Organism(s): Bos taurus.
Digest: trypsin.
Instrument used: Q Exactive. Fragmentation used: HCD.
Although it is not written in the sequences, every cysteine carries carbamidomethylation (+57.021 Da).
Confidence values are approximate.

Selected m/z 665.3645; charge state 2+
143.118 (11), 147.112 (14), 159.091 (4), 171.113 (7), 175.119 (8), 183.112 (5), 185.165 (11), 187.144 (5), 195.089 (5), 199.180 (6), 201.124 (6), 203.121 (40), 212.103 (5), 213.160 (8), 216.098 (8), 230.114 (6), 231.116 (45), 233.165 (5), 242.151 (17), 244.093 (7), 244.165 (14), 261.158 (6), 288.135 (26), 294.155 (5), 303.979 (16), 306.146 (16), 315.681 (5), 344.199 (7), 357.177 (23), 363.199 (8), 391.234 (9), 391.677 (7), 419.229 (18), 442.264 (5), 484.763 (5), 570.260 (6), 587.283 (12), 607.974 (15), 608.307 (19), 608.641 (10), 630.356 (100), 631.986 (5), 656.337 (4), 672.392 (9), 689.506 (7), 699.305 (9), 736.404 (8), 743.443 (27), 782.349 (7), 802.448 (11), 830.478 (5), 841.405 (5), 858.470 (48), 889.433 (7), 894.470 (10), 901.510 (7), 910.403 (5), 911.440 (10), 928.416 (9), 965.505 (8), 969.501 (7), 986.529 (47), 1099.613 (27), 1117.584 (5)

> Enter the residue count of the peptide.
12 residues in total.

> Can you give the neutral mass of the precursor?
A neutral mass of 1328.714 Da follows from (m/z − 1.00728) × 2.

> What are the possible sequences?
- MVIQDIPAVTSR [99%]

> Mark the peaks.
143.118: internal-AV-CO | 171.113: internal-AV | 175.119: y1 | 183.112: internal-VT-H2O | 185.165: internal-VI-CO | 201.124: internal-VT | 203.121: a2 | 213.160: internal-VI | 216.098: internal-QD-CO | 231.116: b2 | 242.151: internal-IQ | 244.093: internal-QD | 315.681: y6²⁺ | 344.199: b3 | 357.177: internal-IQD | 363.199: y3 | 484.763: y9-H2O²⁺ | 570.260: b5-NH3 | 587.283: b5 | 630.356: y6 | 743.443: y7 | 858.470: y8 | 969.501: y9-NH3 | 986.529: y9 | 1099.613: y10

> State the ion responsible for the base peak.
Ion: y6. m/z: 630.356. Corresponds to the last 6 residues (PAVTSR), charge 1+.

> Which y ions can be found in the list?
y1, y3, y6, y7, y8, y9 and y10.

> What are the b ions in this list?
b2, b3 and b5.